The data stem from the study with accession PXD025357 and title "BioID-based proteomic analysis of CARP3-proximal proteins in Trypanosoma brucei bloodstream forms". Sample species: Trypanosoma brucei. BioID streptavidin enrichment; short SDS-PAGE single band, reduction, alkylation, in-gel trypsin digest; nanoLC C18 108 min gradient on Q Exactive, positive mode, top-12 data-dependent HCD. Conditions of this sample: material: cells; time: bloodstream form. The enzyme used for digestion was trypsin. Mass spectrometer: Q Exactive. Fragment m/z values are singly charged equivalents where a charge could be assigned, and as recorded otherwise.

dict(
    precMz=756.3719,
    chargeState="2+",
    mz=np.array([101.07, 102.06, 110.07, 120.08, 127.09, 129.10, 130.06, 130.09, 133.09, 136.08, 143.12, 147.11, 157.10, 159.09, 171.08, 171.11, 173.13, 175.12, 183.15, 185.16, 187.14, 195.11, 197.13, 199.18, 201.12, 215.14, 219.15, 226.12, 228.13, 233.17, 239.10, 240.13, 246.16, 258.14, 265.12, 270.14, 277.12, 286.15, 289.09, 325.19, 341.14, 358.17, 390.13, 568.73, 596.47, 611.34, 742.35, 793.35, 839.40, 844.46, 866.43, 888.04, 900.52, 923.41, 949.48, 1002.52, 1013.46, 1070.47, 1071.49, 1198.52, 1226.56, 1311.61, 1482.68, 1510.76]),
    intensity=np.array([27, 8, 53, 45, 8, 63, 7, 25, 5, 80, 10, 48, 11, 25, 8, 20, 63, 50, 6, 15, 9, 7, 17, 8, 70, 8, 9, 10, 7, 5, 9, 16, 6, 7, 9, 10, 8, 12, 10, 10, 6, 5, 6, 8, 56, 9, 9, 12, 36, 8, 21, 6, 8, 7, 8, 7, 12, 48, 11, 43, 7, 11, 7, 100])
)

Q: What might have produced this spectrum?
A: TVLGAGC(pam)SEFVMAR (90%)

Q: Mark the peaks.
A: y1+ 175.12, y2+ 246.16, y7+ 839.40, y8+ 1013.46, y9+ 1070.47, y11+ 1198.52, y12+ 1311.61, b2+ 201.12, b8-H2O+ 742.35, a2+ 173.13, E immonium 102.06, F immonium 120.08

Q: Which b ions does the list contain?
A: b2.